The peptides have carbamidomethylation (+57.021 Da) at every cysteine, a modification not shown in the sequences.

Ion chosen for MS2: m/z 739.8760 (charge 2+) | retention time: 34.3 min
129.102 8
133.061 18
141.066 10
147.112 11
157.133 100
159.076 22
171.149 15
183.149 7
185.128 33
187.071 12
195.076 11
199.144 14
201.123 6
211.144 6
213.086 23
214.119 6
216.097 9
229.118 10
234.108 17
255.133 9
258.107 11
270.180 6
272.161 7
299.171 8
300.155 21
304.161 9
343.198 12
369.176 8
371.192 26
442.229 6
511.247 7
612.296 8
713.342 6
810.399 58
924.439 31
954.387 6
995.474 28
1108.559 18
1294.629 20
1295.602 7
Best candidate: AIN(+0.98)ALANPTTNSYK
Conf.: 98%
Mods: deamidation on N3
Elemental formula: C64H103N17O23
Calculated monoisotopic mass: 1477.7413 Da
Precursor error: -2.6 ppm
Matched intensity: 71%
Protein match: Glutamine synthetase (glnA, P0A9C7)
Residues: 308-321
Organism: Escherichia coli
Neutral mass: 1477.737 Da
Order taken from the database: A1-I2, N11-Y13
Ion assignments:
129.102: y1-H2O
147.112: y1
157.133: a2
159.076: int(N(+0.98)A-CO)
185.128: b2
187.071: int(N(+0.98)A)
201.123: int(IN(+0.98)-CO)
216.097: int(TN)
229.118: int(IN(+0.98))
272.161: a3
299.171: int(LAN)
300.155: b3
343.198: a4
371.192: b4
511.247: y4
612.296: y5
713.342: y6
810.399: y7
924.439: y8
995.474: y9
1108.559: y10
1294.629: y12

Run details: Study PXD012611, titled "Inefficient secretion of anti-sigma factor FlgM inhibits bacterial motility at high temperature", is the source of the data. Sample: Escherichia coli. The digest was prepared with trypsin. Acquisition instrument: Q Exactive.